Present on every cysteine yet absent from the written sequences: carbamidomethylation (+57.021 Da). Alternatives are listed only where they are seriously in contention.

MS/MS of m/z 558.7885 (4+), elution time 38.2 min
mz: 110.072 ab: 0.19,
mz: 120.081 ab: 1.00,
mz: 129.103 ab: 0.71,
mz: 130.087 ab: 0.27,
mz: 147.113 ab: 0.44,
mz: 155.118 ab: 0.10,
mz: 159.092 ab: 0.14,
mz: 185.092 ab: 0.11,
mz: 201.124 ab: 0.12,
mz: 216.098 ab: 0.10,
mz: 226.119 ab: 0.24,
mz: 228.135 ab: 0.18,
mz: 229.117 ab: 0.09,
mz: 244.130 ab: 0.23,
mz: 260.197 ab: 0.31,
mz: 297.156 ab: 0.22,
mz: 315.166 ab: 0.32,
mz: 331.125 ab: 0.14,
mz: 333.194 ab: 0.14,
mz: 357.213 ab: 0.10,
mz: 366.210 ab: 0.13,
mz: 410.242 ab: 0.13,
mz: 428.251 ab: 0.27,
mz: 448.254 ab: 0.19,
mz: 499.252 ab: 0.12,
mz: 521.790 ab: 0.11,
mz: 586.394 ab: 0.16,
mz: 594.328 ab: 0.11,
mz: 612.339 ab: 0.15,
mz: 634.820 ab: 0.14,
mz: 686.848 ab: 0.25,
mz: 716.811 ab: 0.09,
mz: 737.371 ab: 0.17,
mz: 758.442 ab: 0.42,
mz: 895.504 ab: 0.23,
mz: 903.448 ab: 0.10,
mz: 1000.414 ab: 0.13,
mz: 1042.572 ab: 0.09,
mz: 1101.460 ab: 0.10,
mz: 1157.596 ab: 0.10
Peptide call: IDKAPSFTSQDFHGDVNLLK
P(correct): 99%
Next best: none
PTMs: none | Molecular formula: C100H154N26O32 | Monoisotopic mass: 2231.1222 Da | Precursor error: +1.2 ppm | Matched intensity: 82% | Stretches of unproven order: I1-D2, P5-S6, S9-Q10, G14-D15, V16-L18
What each peak is: 147.11 is y1+ +K; 260.20 is y2+ +L; 586.39 is y5+ +VNL; 758.44 is y7+ +GD; 895.50 is y8+ +H; 448.25 is y8++; 1042.57 is y9+ +F; 521.79 is y9++; 1157.60 is y10+ +D; 686.85 is y12++ +SQ; 737.37 is y13++ +T; 229.12 is b2+ +ID; 357.21 is b3+ +K; 428.25 is b4+ +A; 612.34 is b6+ +PS; 129.10 is y1-H2O+; 130.09 is y1-NH3+; 634.82 is y11-NH3++; 410.24 is b4-H2O+; 594.33 is b6-H2O+; 201.12 is a2+; 185.09 is int PS; 216.10 is int SQ; 228.14 is int NL; 244.13 is int DK; 315.17 is int DKA; 331.13 is int SQD; 110.07 is imm. H; 120.08 is imm. F

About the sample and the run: Recorded for this sample: run type: standard. Fragmentation mode: HCD. Sample: chemically synthesised peptides.